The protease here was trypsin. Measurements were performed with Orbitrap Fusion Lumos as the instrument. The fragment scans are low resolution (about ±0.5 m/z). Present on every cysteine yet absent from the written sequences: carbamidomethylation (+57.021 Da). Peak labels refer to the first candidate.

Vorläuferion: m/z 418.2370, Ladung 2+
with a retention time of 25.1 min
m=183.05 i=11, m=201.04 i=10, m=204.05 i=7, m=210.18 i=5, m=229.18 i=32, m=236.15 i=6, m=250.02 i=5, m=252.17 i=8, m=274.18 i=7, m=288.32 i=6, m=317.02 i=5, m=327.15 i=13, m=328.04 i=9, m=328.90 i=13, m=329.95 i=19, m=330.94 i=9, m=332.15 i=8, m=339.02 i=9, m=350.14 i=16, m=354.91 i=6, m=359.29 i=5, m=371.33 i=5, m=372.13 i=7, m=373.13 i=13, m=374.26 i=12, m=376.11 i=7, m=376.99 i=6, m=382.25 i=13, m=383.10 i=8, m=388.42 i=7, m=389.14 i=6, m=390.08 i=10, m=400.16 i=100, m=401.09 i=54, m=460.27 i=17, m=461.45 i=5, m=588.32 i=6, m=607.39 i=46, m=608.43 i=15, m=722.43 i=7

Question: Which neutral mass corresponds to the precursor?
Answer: 834.459 Da, the result of (m/z minus 1.00728) times 2.

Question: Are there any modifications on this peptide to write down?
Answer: None.

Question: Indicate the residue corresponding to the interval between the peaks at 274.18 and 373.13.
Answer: That is a gap of 98.95, so it matches valine (V) (residue mass 99.07).

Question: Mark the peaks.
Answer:
607.39  y5
229.18  b2
460.27  y4
608.43  y5 isotope
373.13  y3
201.04  a2
274.18  y2
376.11  b3
722.43  y6
461.45  y4 isotope

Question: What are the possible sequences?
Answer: LDFSVVR (confident, 99%)